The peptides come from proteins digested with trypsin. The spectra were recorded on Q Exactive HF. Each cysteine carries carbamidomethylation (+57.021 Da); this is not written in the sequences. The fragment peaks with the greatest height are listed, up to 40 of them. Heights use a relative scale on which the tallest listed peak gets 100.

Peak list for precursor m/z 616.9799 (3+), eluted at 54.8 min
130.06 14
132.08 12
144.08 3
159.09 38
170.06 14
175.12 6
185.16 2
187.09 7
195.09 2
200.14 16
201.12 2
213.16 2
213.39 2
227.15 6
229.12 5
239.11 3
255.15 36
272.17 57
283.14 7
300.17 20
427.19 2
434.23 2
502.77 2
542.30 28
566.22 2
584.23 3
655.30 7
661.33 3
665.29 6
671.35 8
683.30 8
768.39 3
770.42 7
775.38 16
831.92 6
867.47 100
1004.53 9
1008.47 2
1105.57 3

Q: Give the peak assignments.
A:
y1 +R 175.12
y5 542.30
y6 +E 671.35
y7 +V 770.42
y8 +P 867.47
y8 2+ 434.23
y9 +H 1004.53
y9 2+ 502.77
y10 +T 1105.57
y12 2+ +SE 661.33
y14 2+ +VE 775.38
y15 2+ +L 831.92
b2 +WL 300.17
a2 272.17
int(LV-CO) 185.16
int(VE-CO) 201.12
int(LV) 213.16
int(VE) 229.12
int(TH) 239.11
imm. W 159.09

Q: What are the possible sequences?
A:
1. WLVESETHPVEPAAQR: 99%

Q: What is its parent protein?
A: L-glutamate gamma-semialdehyde dehydrogenase (MLI01_22490, A0A4Y4BAM9, Microbacterium maritypicum), residues 22 to 37 (other genes whose proteins hold it: 3).